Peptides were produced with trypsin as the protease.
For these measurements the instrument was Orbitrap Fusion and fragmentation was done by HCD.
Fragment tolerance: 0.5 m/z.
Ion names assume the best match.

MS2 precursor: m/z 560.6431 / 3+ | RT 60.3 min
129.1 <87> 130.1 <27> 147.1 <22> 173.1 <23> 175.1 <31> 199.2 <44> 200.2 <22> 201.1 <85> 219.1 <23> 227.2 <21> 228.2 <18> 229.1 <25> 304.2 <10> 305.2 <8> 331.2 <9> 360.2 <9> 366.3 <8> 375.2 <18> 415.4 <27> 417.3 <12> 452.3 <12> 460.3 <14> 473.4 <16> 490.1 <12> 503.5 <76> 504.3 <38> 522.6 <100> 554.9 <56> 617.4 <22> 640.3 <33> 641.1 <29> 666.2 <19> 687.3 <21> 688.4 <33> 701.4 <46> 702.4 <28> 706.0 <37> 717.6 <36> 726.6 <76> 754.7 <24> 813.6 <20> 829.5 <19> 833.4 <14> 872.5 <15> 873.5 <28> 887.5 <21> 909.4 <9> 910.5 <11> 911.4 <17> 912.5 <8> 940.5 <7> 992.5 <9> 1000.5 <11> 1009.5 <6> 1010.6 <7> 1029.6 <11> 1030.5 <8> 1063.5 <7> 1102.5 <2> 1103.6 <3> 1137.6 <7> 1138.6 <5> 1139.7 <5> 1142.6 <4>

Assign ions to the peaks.
* 147.1 = y_1
* 360.2 = y_3
* 473.4 = y_4
* 701.4 = y_6
* 829.5 = y_7
* 415.4 = y_7++
* 1029.6 = y_9
* 1142.6 = y_10
* 640.3 = y_11++
* 706.0 = y_12++
* 754.7 = y_13++
* 503.5 = y_13+++
* 522.6 = y_14+++
* 173.1 = b_2
* 201.1 = b_4++
* 490.1 = b_9++
* 717.6 = b_13++
* 129.1 = y_1-H2O
* 229.1 = y_2-NH3
* 833.4 = b_8-H2O
* 417.3 = b_8-H2O++
* 554.9 = precursor-H2O+++
* 702.4 = y_6 M+1
* 1030.5 = y_9 M+1

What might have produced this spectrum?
{"DGPMHITVKDLLNVK": "99%"}

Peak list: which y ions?
y1, y3, y4, y6, y7, y9, y10, y11, y12, y13 and y14.

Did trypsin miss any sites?
Uncut after K9; total 1.